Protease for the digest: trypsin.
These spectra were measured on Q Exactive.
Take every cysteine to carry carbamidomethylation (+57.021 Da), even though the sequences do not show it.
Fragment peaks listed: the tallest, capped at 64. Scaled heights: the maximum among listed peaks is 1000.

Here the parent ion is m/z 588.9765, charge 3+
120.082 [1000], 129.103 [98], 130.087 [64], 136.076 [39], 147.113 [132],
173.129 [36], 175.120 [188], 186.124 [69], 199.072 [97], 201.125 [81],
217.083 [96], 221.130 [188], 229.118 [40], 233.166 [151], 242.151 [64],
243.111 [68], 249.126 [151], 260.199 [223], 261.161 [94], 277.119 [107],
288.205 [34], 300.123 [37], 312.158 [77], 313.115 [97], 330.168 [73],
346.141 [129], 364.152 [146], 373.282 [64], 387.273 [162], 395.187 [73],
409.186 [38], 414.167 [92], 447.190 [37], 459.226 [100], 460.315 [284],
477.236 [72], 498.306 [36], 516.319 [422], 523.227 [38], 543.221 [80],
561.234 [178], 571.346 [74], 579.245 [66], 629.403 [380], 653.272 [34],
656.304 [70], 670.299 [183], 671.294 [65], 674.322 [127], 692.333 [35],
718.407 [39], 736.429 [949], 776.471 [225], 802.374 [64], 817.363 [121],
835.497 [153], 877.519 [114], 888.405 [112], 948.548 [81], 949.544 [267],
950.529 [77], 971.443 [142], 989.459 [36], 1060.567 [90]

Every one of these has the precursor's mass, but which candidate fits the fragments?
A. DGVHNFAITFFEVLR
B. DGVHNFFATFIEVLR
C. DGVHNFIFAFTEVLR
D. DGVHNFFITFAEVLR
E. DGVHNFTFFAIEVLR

Pick B, DGVHNFFATFIEVLR. Matched b and y ions: 7 for A, 14 for B, 7 for C, 9 for D and 8 for E.

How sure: 99%
Peak identities:
  120.082 imm(F)
  516.319 y4
  629.403 y5
  776.471 y6
  175.120 y1
  670.299 b6
  387.273 y3
  971.443 b9-H2O
  817.363 b7
  877.519 y7
  888.405 b8
  948.548 y8
  409.186 b4
  523.227 b5
  989.459 b9
  498.306 y4-H2O
  288.205 y2
  653.272 b6-NH3